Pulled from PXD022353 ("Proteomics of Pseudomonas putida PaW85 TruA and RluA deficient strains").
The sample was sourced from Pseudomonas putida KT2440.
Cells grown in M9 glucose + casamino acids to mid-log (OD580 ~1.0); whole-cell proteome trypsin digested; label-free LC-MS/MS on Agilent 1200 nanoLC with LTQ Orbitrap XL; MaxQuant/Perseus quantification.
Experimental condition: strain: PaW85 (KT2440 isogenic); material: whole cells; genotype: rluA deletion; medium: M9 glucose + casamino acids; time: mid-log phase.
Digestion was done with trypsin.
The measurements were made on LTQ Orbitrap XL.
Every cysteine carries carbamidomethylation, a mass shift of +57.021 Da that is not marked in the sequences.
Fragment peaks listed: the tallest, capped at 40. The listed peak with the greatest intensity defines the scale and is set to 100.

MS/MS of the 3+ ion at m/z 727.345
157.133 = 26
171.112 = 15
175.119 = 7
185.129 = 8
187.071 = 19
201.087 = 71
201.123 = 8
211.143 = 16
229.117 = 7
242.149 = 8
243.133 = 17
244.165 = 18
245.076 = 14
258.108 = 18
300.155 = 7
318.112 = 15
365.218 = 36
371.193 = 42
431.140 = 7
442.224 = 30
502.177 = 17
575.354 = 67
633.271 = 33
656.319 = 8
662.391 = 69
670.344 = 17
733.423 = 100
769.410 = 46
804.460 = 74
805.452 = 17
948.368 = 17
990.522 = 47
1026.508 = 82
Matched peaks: 733.423 = y7; 804.460 = y8; 201.087 = internal EA; 662.391 = y6; 575.354 = y5; 990.522 = y10; 365.218 = y3; 633.271 = b6; 157.133 = internal AI-28; 187.071 = b2; 258.108 = internal DAA; 502.177 = b5-18; 243.133 = internal IE; 211.143 = internal PI; 318.112 = b3; 245.076 = internal ED; 201.123 = y2-17; 185.129 = internal AI; 300.155 = internal ADI; 229.117 = internal DI; 431.140 = b4-18
Candidates:
#1 EGMMAIEADIEDAAASPIFAK: 99%
Modifications: none
Theoretical neutral mass: 2179.0177 Da
Intensity explained: 69%
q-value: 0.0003
Source protein: Flagellar motor rotation protein (motA, Q88DC2)
Location: 91-111